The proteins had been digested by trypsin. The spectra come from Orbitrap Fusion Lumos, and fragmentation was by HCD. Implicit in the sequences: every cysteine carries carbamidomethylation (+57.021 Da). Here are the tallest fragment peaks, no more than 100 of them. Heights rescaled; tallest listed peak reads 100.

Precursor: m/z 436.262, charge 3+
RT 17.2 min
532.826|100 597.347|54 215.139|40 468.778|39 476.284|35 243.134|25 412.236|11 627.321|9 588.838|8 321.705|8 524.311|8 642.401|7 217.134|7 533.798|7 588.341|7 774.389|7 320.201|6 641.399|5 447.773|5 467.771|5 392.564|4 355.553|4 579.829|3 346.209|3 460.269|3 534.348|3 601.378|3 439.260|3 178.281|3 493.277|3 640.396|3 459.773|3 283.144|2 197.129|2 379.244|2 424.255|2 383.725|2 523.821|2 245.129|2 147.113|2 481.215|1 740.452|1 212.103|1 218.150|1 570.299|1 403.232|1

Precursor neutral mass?
(m/z − 1.00728) × 3 = 1305.764 Da.

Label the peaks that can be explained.
147.113 is y(1); 215.139 is a(2); 243.134 is b(2); 355.553 is y(9)+++; 379.244 is y(6)++; 439.260 is y(7)-NH3++; 447.773 is y(7)++; 467.771 is y(8)-NH3++; 476.284 is y(8)++; 524.311 is y(9)-NH3++; 532.826 is y(9)++; 588.341 is y(10)-H2O++; 588.838 is y(10)-NH3++; 597.347 is y(10)++; 601.378 is y(5); 740.452 is y(6)-NH3

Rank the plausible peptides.
LELGHRAQVRK
Est. probability: 0.99